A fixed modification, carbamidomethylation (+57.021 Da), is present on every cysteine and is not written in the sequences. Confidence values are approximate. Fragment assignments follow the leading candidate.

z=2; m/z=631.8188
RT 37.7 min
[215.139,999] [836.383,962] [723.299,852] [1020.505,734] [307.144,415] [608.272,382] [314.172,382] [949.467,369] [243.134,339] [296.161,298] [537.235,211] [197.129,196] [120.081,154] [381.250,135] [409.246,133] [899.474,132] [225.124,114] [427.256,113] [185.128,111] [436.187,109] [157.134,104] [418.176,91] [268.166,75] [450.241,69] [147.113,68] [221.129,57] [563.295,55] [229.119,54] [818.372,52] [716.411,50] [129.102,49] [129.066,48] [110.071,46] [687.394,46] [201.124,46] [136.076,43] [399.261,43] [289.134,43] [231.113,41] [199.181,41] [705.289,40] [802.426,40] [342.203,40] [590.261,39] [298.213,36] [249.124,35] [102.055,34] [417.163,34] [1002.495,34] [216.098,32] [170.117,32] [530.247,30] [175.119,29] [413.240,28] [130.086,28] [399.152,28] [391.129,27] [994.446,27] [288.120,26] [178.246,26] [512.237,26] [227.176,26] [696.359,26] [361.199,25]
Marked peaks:
y1 +K 147.113
y2 +C 307.144
y3 +E 436.187
y4 +T 537.235
y5 +A 608.272
y6 +D 723.299
y7 +L 836.383
y8 +L 949.467
y9 +A 1020.505
b2 +EI 243.134
b3 +A 314.172
b4 +L 427.256
y1-H2O 129.102
y1-NH3 130.086
y2-H2O 289.134
y3-H2O 418.176
y5-H2O 590.261
y6-H2O 705.289
y7-H2O 818.372
y9-H2O 1002.495
b2-H2O 225.124
b3-H2O 296.161
b4-H2O 409.246
a1 102.055
a2 215.139
a4 399.261
int IA-CO 157.134
int IA 185.128
int LL-CO 199.181
int LD-CO 201.124
int LL 227.176
int LD 229.119
int DAT 288.120
int IAL 298.213
int LLD 342.203
int TEC 391.129
int ALLD 413.240
int DATE 417.163
Top candidate: EIALLDATECK (99%)
Modified residues: only the fixed ones
Formula: C53H91N13O20S
Theoretical neutral mass: 1261.6224 Da
Error: +0.5 ppm
Matched intensity: 83%
Cleavages seen: 9 of 10
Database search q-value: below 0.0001
Species: Prevotella intermedia

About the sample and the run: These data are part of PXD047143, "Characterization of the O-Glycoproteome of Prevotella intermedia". Sample from Prevotella intermedia ATCC 25611 = DSM 20706. Sample details: strain: ATCC 25611. The peptides result from digestion with trypsin. Tandem mass spectra were obtained on Orbitrap Fusion Lumos.